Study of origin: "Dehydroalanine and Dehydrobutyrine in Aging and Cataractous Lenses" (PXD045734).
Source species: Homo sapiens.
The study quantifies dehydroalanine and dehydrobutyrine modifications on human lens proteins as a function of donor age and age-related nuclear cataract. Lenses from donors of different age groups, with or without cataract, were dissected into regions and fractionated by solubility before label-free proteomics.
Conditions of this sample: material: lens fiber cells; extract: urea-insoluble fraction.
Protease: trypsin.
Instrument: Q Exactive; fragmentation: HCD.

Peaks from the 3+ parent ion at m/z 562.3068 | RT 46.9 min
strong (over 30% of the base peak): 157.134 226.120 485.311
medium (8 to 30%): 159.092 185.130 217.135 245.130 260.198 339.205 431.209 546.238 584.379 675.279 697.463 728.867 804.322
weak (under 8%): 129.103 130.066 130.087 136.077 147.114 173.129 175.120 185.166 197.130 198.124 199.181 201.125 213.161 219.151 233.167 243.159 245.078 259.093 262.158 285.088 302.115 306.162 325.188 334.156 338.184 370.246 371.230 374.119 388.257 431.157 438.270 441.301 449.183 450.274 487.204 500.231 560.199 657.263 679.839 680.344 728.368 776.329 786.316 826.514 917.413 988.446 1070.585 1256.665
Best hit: ALPFWN[+0.9840]EEIVPQIK
How sure: high, 95%
Mass error: +6.7 ppm; Share of listed intensity explained: 84%; Bonds covered: 10 of 13; Neutral mass: 1683.899 Da
Labelled peaks: 129.10 y(1)-H2O | 130.09 y(1)-NH3 | 147.11 y(1) | 157.13 a(2) | 159.09 W immonium | 185.13 b(2) | 185.17 int IV-CO | 197.13 int VP | 198.12 int PQ-CO | 213.16 int IV | 217.14 int PF-CO | 226.12 int PQ | 243.16 y(4) 2+ | 245.08 int N[+0.9840]E | 245.13 int PF | 259.09 int EE | 260.20 y(2) | 302.12 int WN[+0.9840] | 306.16 int FW-CO | 325.19 int VPQ | 334.16 int FW | 339.21 int PQI | 370.25 y(3)-H2O | 371.23 y(3)-NH3 | 374.12 int N[+0.9840]EE | 388.26 y(3) | 431.16 int WN[+0.9840]E | 431.21 int PFW | 438.27 int IVPQ | 449.18 int FWN[+0.9840] | 485.31 y(4) | 487.20 int N[+0.9840]EEI | 546.24 int PFWN[+0.9840] | 560.20 int WN[+0.9840]EE | 584.38 y(5) | 675.28 int PFWN[+0.9840]E | 697.46 y(6) | 804.32 int PFWN[+0.9840]EE | 826.51 y(7) | 988.45 b(8) | 1070.59 y(9) | 1256.67 y(10)